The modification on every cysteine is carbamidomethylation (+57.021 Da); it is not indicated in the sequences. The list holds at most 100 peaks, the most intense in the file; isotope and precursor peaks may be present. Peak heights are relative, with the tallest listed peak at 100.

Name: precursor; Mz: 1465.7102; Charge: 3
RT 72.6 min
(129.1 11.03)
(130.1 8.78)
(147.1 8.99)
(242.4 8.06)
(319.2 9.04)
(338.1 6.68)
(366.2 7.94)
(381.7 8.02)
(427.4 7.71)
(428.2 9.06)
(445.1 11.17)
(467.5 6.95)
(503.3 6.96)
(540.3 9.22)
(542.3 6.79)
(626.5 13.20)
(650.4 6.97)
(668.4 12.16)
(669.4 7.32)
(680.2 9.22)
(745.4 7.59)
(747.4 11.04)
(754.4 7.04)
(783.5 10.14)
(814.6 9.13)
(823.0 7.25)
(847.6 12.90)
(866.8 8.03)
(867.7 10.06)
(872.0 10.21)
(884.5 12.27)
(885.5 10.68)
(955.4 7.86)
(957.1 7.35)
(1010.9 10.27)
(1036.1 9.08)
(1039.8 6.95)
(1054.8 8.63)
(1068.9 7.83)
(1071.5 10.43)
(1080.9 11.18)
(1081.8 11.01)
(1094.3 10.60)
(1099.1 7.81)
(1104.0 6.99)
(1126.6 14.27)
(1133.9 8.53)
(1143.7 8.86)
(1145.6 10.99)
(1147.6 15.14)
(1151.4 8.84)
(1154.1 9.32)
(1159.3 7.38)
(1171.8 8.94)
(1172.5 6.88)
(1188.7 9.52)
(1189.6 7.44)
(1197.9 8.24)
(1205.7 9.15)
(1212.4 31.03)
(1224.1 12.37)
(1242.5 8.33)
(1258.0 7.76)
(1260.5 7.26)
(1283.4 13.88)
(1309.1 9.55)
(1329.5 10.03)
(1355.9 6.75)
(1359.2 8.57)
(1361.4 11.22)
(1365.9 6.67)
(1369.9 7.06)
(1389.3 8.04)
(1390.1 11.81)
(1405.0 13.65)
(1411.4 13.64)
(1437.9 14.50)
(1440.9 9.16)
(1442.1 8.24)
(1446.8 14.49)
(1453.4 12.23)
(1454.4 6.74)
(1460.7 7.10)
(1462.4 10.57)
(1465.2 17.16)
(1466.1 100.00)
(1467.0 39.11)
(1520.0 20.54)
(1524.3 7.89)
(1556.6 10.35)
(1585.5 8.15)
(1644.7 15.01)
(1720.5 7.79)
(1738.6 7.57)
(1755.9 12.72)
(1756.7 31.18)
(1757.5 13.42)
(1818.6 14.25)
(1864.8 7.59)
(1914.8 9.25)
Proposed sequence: LKLTIVDTPGFGDAVNNSECWKPITDYVDQQFEQYFR selected as M+1, 0.50 or LKLTIVDTPGFGDAVNN[+0.9840]SECWKPITDYVDQQFEQYFR, 0.10 or LKLTIVDTPGFGDAVN[+0.9840]NSECWKPITDYVDQQFEQYFR, 0.10 or something else, 0.30
Ion assignments, taking the likeliest candidate: 1212.4 -> y18++, 1126.6 -> b30+++, 1755.9 -> b17 or y29++, 884.5 -> b8, 668.4 -> b6, 1145.6 -> y8, 783.5 -> b7, 680.2 -> y10++, 428.2 -> a4, 1242.5 -> b12 or y9-H2O, 1738.6 -> y13, 1260.5 -> y9, 650.4 -> b6-H2O, 338.1 -> b3-NH3

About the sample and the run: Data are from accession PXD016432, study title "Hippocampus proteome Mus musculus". Material from Mus musculus was analysed. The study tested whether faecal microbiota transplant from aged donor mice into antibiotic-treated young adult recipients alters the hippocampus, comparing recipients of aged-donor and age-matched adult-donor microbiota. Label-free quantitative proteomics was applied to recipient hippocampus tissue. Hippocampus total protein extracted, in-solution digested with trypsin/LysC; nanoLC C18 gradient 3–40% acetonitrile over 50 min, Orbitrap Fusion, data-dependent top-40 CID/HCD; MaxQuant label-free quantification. Protease: trypsin. Spectra were acquired by HCD fragmentation; the instrument was Orbitrap Fusion ETD. Low-resolution MS/MS; allow 0.5 m/z on fragment masses.